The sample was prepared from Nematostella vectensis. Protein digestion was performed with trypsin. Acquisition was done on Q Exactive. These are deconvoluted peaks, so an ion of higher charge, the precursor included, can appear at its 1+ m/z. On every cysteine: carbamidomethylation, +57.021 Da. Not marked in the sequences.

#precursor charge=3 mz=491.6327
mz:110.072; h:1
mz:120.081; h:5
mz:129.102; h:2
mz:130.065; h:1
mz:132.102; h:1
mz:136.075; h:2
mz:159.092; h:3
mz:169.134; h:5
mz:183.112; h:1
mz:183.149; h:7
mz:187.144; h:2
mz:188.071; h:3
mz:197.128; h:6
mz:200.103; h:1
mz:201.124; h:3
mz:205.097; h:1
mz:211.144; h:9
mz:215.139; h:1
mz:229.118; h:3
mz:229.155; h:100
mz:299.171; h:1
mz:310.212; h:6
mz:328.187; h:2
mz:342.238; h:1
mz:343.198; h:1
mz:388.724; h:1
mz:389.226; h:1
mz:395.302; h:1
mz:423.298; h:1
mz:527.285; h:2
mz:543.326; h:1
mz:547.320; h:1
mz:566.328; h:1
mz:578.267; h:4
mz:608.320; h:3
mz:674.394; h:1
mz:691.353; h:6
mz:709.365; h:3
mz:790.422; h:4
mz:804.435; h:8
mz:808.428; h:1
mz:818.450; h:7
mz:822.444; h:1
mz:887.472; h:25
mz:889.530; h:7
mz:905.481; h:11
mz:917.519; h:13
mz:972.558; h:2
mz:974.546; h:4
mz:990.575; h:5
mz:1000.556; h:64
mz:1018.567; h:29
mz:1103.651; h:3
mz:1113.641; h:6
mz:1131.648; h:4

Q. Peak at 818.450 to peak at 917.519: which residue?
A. Observed difference: 99.069. Matching residue: valine (V). Residue mass: 99.068.

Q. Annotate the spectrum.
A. {"110.072": "Imm-H", "132.102": "y1+", "169.134": "PV-CO internal", "183.112": "VT-H2O internal", "183.149": "a2+", "187.144": "TI-CO internal", "197.128": "PV internal", "201.124": "VT internal", "211.144": "b2+", "215.139": "TI internal", "229.155": "y2+", "310.212": "b3+", "342.238": "y3+", "395.302": "a4+", "423.298": "b4+", "566.328": "b12++", "674.394": "b7+", "818.450": "b9+", "917.519": "b10+", "990.575": "a11+", "1000.556": "b11-H2O+", "1018.567": "b11+", "1103.651": "a12+", "1113.641": "b12-H2O+", "1131.648": "b12+"}

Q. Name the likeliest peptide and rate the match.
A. IPVIGGHSGVTILPL, almost certain, 99%

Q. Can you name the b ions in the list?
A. b2, b3, b4, b7, b9, b10, b11 and b12.

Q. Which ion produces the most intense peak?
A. The peak at m/z 229.155 is assigned to y2+, which represents the last 2 residues (PL), charge 1+.